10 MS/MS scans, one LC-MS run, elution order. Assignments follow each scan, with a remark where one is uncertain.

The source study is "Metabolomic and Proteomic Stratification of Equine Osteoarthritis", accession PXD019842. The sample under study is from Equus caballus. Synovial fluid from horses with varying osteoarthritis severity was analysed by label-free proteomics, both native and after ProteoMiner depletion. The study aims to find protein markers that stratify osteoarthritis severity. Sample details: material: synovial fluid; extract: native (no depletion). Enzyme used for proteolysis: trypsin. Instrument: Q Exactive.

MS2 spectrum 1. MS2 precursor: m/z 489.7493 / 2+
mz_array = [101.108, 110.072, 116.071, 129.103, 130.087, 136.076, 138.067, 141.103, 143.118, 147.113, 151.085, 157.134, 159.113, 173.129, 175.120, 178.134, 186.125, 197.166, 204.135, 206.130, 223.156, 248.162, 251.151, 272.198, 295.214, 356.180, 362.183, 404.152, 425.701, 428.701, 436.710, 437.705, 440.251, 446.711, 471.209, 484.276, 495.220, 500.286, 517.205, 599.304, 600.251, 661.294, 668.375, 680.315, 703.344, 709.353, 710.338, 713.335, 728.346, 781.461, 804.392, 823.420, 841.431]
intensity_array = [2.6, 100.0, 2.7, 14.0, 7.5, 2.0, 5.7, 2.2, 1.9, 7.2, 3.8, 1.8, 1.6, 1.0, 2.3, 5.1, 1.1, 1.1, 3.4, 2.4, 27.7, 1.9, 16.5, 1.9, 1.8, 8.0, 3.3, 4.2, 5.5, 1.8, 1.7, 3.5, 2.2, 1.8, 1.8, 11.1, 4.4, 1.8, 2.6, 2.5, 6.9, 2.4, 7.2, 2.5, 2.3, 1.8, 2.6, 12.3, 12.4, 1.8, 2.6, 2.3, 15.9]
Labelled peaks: 101.108 -> imm(K) | 110.072 -> imm(H) | 129.103 -> y1-H2O | 130.087 -> y1-NH3 | 147.113 -> y1 | 223.156 -> a2 | 248.162 -> y2 | 251.151 -> b2 | 362.183 -> b3-H2O | 517.205 -> b4 | 599.304 -> y5 | 710.338 -> y6-H2O | 728.346 -> y6 | 823.420 -> y7-H2O | 841.431 -> y7
ID: HLEDTLTK, carrying a sodium ion in place of a proton (+21.982 Da) at an undetermined site
Confidence: 0.90

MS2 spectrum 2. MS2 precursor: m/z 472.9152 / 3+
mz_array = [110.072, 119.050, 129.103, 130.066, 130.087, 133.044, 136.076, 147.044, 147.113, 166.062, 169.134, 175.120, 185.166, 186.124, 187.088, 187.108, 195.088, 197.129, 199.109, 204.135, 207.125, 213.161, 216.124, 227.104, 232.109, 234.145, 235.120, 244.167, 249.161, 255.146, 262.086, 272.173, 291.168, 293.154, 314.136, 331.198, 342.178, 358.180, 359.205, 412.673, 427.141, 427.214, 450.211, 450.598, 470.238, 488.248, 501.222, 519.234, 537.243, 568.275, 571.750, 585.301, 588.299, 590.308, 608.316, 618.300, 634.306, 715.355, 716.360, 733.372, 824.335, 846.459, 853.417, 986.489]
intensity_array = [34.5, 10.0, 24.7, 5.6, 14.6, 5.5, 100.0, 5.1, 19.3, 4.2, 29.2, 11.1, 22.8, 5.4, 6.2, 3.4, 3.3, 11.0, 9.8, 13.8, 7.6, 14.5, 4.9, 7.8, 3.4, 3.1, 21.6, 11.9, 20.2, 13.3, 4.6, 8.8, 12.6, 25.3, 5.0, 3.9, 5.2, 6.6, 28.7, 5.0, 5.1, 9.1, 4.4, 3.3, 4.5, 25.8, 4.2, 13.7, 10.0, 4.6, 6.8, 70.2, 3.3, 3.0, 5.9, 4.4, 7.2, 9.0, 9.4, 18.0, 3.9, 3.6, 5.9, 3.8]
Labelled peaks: 110.072 -> imm(H) | 169.134 -> a2 | 175.120 -> y1 | 197.129 -> b2 | 216.124 -> b4++ | 255.146 -> y2-NH3 | 272.173 -> y2 | 293.154 -> y5++ | 314.136 -> internal-PES | 342.178 -> y3-NH3 | 358.180 -> b8-H2O++ | 359.205 -> y3 | 450.211 -> internal-PHGTG | 470.238 -> y4-H2O | 488.248 -> y4 | 537.243 -> internal-PHGTGS | 568.275 -> y5-NH3 | 585.301 -> y5 | 715.355 -> b8-H2O | 733.372 -> b8 | 986.489 -> y10
ID: PVPHGTGSVPESPR
Confidence: 0.99
Calculated monoisotopic mass: 1415.7157 Da; Explained intensity: 42%; Bonds covered: 8 of 13; Cleavage: one end was not made by the enzyme; Stretches of unproven order: P1-V2, P3-H4, G5-S8

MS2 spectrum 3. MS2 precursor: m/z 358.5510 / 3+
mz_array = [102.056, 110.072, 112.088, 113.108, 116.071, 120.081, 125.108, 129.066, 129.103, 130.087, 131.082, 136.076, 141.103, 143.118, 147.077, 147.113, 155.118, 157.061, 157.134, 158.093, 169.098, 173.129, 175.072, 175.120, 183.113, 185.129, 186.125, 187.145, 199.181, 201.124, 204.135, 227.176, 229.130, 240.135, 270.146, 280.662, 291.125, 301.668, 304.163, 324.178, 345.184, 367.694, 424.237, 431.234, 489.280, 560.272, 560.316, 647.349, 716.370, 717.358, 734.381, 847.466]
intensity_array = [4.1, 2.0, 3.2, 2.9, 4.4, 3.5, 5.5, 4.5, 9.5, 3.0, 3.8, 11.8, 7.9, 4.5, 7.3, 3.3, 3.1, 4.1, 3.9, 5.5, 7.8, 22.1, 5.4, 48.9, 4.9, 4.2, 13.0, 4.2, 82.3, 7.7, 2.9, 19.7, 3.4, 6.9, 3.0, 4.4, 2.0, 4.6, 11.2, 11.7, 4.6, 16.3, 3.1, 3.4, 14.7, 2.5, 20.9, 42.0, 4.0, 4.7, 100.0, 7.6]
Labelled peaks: 102.056 -> imm(E) | 112.088 -> imm(R-NH3) | 147.077 -> internal-SS-CO | 157.061 -> internal-SS-H2O | 158.093 -> y1-NH3 | 173.129 -> internal-LS-CO | 175.072 -> internal-SS | 175.120 -> y1 | 183.113 -> internal-LS-H2O | 199.181 -> a2 | 201.124 -> internal-LS | 227.176 -> b2 | 280.662 -> y4++ | 304.163 -> y2 | 324.178 -> y5++ | 367.694 -> y6++ | 424.237 -> y7++ | 489.280 -> y3 | 560.316 -> y4 | 647.349 -> y5 | 716.370 -> y6-H2O | 717.358 -> y6-NH3 | 734.381 -> y6 | 847.466 -> y7
ID: ILLSSAK[Carbamidomethyl]ER
Confidence: 0.75
Competing matches: something else 0.25

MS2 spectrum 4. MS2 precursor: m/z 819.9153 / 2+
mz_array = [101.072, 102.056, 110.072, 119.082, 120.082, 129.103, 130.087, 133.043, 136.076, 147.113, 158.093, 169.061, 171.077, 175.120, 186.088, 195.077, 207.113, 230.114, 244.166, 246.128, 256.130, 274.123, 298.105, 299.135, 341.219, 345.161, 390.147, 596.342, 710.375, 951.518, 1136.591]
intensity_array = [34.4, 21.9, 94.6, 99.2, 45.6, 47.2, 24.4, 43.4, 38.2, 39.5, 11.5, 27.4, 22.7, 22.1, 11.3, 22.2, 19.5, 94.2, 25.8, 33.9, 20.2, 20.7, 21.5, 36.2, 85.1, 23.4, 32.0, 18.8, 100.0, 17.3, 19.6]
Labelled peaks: 101.072 -> imm(Q) | 129.103 -> y1-H2O | 130.087 -> y1-NH3 | 133.043 -> imm(C(cam)) | 136.076 -> imm(Y) | 147.113 -> y1 | 230.114 -> b2 | 345.161 -> internal-C[Carbamidomethyl]LA | 390.147 -> b3 | 710.375 -> y6 | 951.518 -> y8 | 1136.591 -> y10
ID: TQC[Carbamidomethyl]LANLQPTTTYK
Confidence: 0.90
Calculated monoisotopic mass: 1637.8083 Da; Explained intensity: 44%; Bonds covered: 6 of 13; Cleavage: one end was not made by the enzyme; Stretches of unproven order: T1-Q2, A5-N6, L7-Q8, P9-Y13

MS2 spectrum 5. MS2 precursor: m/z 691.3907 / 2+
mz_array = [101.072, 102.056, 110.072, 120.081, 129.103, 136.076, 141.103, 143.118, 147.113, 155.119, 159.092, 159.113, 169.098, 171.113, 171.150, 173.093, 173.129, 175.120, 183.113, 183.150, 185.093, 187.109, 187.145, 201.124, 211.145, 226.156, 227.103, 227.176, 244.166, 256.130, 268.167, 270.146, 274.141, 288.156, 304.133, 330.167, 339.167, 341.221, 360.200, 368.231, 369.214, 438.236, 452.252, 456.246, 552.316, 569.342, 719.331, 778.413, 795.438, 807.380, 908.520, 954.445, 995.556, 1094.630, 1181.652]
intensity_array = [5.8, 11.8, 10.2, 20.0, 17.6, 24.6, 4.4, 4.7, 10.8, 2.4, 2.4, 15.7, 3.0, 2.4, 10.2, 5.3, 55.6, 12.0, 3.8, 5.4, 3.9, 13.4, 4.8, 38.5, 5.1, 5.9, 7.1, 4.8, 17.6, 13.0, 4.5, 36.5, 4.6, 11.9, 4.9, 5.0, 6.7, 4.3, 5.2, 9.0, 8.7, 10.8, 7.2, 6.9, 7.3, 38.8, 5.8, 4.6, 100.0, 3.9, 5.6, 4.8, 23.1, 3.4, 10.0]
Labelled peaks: 102.056 -> imm(E) | 159.113 -> internal-SV-CO | 169.098 -> internal-SV-H2O | 173.129 -> a2 | 175.120 -> y1 | 183.113 -> b2-H2O | 183.150 -> internal-IP-CO | 185.093 -> internal-PS | 187.109 -> internal-SV | 201.124 -> b2 | 211.145 -> internal-IP | 227.103 -> internal-PE | 256.130 -> internal-SVS-H2O | 270.146 -> b3-H2O | 274.141 -> internal-SVS | 288.156 -> b3 | 368.231 -> y3-NH3 | 369.214 -> b4-H2O | 456.246 -> b5-H2O | 552.316 -> y5-NH3 | 569.342 -> y5 | 778.413 -> y7-NH3 | 795.438 -> y7 | 908.520 -> y8 | 995.556 -> y9 | 1094.630 -> y10 | 1181.652 -> y11
ID: SLSVSIPEPSPLR
Confidence: 0.99
Calculated monoisotopic mass: 1380.7613 Da; Explained intensity: 68%; Bonds covered: 7 of 12; Source protein: Aggrecan core protein (ACAN, F7C3C6); Protein's organism: Equus caballus; Cleavage: one end was not made by the enzyme; Stretches of unproven order: S1-L2, P7-E8, P9-L12

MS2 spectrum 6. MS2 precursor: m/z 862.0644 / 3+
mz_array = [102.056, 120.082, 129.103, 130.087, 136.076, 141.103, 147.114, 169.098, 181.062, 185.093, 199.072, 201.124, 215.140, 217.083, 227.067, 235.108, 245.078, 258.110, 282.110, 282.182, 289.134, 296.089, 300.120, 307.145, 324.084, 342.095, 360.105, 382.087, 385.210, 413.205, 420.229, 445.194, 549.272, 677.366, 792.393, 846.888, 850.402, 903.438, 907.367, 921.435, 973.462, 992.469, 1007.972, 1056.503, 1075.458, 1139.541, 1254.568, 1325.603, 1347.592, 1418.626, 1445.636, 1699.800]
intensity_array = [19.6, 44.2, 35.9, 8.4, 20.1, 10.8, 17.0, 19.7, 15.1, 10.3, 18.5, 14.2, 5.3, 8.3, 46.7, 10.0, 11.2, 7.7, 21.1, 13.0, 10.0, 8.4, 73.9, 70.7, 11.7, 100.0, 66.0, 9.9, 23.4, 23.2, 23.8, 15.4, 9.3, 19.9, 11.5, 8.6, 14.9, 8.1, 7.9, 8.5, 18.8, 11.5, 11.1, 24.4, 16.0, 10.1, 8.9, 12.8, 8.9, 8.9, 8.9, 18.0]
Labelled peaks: 102.056 -> a1 | 120.082 -> imm(F) | 129.103 -> y1-H2O | 130.087 -> y1-NH3 | 141.103 -> internal-PA-CO | 147.114 -> y1 | 169.098 -> internal-PA | 185.093 -> internal-PS | 217.083 -> a2 | 227.067 -> b2-H2O | 245.078 -> b2 | 282.110 -> internal-PSD-H2O | 282.182 -> internal-LPA | 289.134 -> y2-H2O | 300.120 -> internal-PSD | 307.145 -> y2 | 342.095 -> b3-H2O | 360.105 -> b3 | 413.205 -> internal-DLPS | 420.229 -> y3 | 549.272 -> y4 | 677.366 -> y5 | 792.393 -> y6 | 850.402 -> y15++ | 903.438 -> y7-H2O | 921.435 -> y7 | 992.469 -> y8 | 1007.972 -> y18++ | 1056.503 -> y19++ | 1139.541 -> y9 | 1347.592 -> y11 | 1418.626 -> y12 | 1445.636 -> b14 | 1699.800 -> y15
ID: EDDLPSDLPALAADFAEDKEIC[Carbamidomethyl]K + a sodium ion in place of a proton (+21.982 Da) (site open)
Confidence: 0.90
Source protein: Albumin (ALB, P35747); Protein's organism: Equus caballus

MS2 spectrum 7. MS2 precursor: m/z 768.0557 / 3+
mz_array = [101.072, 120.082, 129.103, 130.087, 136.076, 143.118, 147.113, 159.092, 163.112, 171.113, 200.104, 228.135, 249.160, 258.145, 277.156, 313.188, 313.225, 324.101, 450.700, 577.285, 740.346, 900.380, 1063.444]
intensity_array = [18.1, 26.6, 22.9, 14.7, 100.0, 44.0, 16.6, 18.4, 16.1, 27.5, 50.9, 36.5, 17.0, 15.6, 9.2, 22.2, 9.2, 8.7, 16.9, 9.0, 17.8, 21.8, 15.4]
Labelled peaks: 101.072 -> imm(Q) | 129.103 -> y1-H2O | 130.087 -> y1-NH3 | 136.076 -> imm(Y) | 143.118 -> a2 | 147.113 -> y1 | 171.113 -> b2 | 228.135 -> b3 | 249.160 -> internal-LY-CO | 258.145 -> y2-H2O | 277.156 -> internal-LY | 324.101 -> internal-YC[Carbamidomethyl] | 577.285 -> y5 | 740.346 -> y6 | 900.380 -> y7 | 1063.444 -> y8
ID: GLGLYLIQGPNLYC[Carbamidomethyl]YSDVEK
Confidence: 0.90
Calculated monoisotopic mass: 2301.1351 Da; Explained intensity: 71%; Bonds covered: 7 of 19; Source protein: Hemopexin (HPX, F6X1I8); Protein's organism: Equus caballus; Cleavage: one end was not made by the enzyme; Stretches of unproven order: G1-L2, L4-L12, S16-E19

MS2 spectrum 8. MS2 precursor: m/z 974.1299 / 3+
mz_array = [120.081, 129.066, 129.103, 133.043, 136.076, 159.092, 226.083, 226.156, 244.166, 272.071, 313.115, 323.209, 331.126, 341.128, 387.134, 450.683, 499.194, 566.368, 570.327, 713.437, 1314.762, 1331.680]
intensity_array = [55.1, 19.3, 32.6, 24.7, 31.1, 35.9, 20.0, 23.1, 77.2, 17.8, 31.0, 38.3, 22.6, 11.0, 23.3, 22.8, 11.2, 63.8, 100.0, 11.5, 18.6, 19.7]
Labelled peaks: 120.081 -> imm(F) | 129.103 -> y1-H2O | 226.156 -> y2-H2O | 244.166 -> y2
ID: KGAAEEAELEDSDDEEKPVKQDDFPK via the M+1 peak
Confidence: 0.60
Competing matches: something else 0.40

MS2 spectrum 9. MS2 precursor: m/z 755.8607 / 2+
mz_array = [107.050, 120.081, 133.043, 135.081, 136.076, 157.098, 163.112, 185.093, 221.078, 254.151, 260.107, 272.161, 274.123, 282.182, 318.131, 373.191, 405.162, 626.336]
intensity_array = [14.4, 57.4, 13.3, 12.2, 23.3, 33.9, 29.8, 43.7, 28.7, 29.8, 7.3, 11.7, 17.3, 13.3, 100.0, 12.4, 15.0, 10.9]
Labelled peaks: 120.081 -> imm(F) | 133.043 -> imm(C(cam)) | 157.098 -> internal-SP-CO | 185.093 -> internal-SP | 221.078 -> y2 | 254.151 -> b3-H2O | 260.107 -> internal-VC[Carbamidomethyl] | 272.161 -> b3 | 274.123 -> internal-C[Carbamidomethyl]L | 318.131 -> y3 | 373.191 -> internal-VC[Carbamidomethyl]L | 405.162 -> y4 | 626.336 -> b6-H2O
ID: ATVVC[Carbamidomethyl]LISDFSPSD
Confidence: 0.90
Calculated monoisotopic mass: 1509.7021 Da; Explained intensity: 80%; Bonds covered: 4 of 13; Cleavage: one end was not made by the enzyme; Stretches of unproven order: A1-V3, V4-F10, S13-D14

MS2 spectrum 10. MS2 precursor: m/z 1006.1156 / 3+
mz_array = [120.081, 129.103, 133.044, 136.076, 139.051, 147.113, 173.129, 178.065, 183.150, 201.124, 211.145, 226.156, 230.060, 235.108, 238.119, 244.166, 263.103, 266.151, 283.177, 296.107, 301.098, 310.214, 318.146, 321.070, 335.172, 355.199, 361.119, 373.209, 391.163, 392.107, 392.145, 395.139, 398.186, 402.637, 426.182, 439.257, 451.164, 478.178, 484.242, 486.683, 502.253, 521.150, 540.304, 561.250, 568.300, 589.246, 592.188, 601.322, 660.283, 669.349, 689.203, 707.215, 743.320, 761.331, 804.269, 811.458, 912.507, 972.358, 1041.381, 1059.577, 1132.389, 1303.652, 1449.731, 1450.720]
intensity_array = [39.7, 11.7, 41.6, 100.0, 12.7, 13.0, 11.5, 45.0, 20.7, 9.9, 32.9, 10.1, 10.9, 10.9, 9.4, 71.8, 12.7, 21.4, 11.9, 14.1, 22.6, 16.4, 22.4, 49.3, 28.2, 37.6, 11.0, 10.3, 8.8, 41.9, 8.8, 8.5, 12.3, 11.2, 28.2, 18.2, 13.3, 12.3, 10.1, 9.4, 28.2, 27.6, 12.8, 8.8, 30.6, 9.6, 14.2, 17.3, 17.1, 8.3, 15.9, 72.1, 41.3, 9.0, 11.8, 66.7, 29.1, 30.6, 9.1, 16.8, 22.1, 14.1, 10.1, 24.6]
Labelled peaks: 120.081 -> imm(F) | 129.103 -> y1-H2O | 133.044 -> a1 | 136.076 -> imm(Y) | 147.113 -> y1 | 173.129 -> internal-TV-CO | 183.150 -> internal-PL-CO | 201.124 -> internal-TV | 211.145 -> internal-PL | 226.156 -> y2-H2O | 235.108 -> internal-YA | 244.166 -> y2 | 263.103 -> internal-FD | 266.151 -> internal-PPA | 310.214 -> internal-PLV | 321.070 -> b2 | 355.199 -> y3-H2O | 361.119 -> internal-C[Carbamidomethyl]AE | 373.209 -> y3 | 392.107 -> b3 | 392.145 -> internal-FDQ[Deamidated] | 395.139 -> internal-AC[Carbamidomethyl]Y | 426.182 -> internal-PPAC[Carbamidomethyl] | 439.257 -> internal-PLVE | 484.242 -> y4-H2O | 502.253 -> y4 | 521.150 -> b4 | 568.300 -> internal-PLVEE | 589.246 -> internal-PPAC[Carbamidomethyl]Y | 592.188 -> b5 | 601.322 -> y5 | 660.283 -> internal-PPAC[Carbamidomethyl]YA | 689.203 -> b6-H2O | 707.215 -> b6 | 804.269 -> b7 | 811.458 -> y7 | 912.507 -> y8 | 972.358 -> b9 | 1059.577 -> y9 | 1132.389 -> b10 | 1303.652 -> y11 | 1450.720 -> y12
ID: C[Carbamidomethyl]C[Carbamidomethyl]AEADPPAC[Carbamidomethyl]YATVFDQ[Deamidated]FTPLVEEPK
Confidence: 0.55
Competing matches: C[Carbamidomethyl]C[Carbamidomethyl]AEADPPAC[Carbamidomethyl]YATVFDQFTPLVEEPK via the M+1 peak 0.45
Deamidation and a 13C precursor both add about 1 Da.
Source protein: Albumin (ALB, A0A3Q2I2E9); Protein's organism: Equus caballus